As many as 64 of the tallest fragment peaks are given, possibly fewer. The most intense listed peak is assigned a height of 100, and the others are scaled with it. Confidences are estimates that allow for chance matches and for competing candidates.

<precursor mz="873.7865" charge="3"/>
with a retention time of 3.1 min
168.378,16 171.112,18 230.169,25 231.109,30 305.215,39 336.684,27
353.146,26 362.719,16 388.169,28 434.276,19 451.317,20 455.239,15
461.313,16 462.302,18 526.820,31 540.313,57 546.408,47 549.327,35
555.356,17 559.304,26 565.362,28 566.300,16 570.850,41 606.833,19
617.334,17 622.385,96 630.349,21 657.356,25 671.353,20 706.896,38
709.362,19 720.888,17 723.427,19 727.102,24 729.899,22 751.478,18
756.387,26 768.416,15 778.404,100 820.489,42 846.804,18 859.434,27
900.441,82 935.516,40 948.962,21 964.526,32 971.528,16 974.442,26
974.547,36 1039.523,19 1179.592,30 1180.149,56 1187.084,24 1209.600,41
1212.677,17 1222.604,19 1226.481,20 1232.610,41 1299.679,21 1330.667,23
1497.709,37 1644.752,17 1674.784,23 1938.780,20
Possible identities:
1. (+304.21)-RLPPNTNDEVDEDPTGNK(+304.21): 99%
Elemental formula: C98[13C]14H181N27[15N]4O40 | Monoisotopic mass: 2618.3433 Da | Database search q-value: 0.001 | From protein: Splicing factor 3B subunit 3 (SF3B3, Q15393) | Specificity: one end was not made by the enzyme | Order taken from the database: L2-N7
Assignments: 305.215 (cleaved tag), 451.317 (y1+), 461.313 (b1+), 540.313 (b7-H2O++), 546.408 (a2+), 549.327 (b7++), 565.362 (y2+), 606.833 (b8++), 622.385 (y3+), 671.353 (b9++), 720.888 (b10++), 723.427 (y4+), 751.478 (b4-NH3+), 778.404 (b11++), 820.489 (y5+), 900.441 (b13++), 935.516 (y6+), 948.962 (b14++), 1179.592 (y8+), 1212.677 (b8+)

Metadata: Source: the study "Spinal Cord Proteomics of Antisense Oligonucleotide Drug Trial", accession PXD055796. Sample source (organism): Homo sapiens. Experimental condition: run type: fraction series; material: spinal cord tissue; extract: high-pH reversed-phase peptide fraction; fraction: 57. Proteins were proteolysed with trypsin. Setup: Orbitrap Astral, HCD.